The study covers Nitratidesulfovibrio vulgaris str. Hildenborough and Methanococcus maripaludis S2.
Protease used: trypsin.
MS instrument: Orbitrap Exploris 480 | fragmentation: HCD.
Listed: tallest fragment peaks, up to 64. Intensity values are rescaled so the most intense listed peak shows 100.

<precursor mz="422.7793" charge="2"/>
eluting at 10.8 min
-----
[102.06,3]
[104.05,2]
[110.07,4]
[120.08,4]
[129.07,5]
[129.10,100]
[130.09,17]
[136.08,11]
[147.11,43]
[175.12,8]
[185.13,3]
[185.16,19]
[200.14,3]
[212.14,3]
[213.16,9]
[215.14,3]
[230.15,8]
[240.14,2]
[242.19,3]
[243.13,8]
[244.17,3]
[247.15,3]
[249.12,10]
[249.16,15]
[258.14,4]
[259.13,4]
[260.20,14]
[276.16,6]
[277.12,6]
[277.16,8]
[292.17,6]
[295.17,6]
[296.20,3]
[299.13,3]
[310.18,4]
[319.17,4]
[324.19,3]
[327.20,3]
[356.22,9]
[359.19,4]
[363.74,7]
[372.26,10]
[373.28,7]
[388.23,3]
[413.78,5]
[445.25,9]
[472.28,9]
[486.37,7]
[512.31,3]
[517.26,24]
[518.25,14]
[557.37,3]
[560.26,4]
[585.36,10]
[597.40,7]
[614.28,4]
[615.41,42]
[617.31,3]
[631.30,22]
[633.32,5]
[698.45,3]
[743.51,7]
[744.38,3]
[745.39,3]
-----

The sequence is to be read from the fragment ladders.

The precursor is at m/z 422.7793, its charge is 2+, and its neutral mass is 843.544 Da.

The y series goes from the C-terminus, and its starting value is water plus a proton (19.018):
y1 147.11: +128.09 = K
y2 260.20: +113.09 = L/I
y3 373.28: +113.08 = L/I
y4 486.37: +113.09 = L/I
y5 615.41: +129.04 = E
y6 743.51: +128.10 = K
Final y -> MH+: 101.04 = T

b series, read from the N-terminus, starting from a proton (1.007):
b2 230.15: +229.14 = a gap (could be K + T, in either order)
b3 359.19: +129.04 = E
b4 472.28: +113.09 = L/I
b5 585.36: +113.08 = L/I
b6 698.45: +113.09 = L/I
The last b ion falls 128.09 short of MH+ minus water, which corresponds to K

The matched peptide is TKEIIIK, calculated mass 843.543 Da. The steps do not tell L from I, so the letters chosen there are not shown by the ladders.

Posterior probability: 0.99
Assignments:
imm(E)	102.06
y1-H2O	129.10
y1-NH3	130.09
y1	147.11
b2-H2O	212.14
b2	230.15
y2-H2O	242.19
y2	260.20
internal EII	356.22
b3	359.19
y6-NH3++	363.74
y6++	372.26
y3	373.28
parent-H2O++	413.78
b4	472.28
y4	486.37
a5	557.37
b5	585.36
y5-H2O	597.40
y5	615.41
b6	698.45
y6	743.51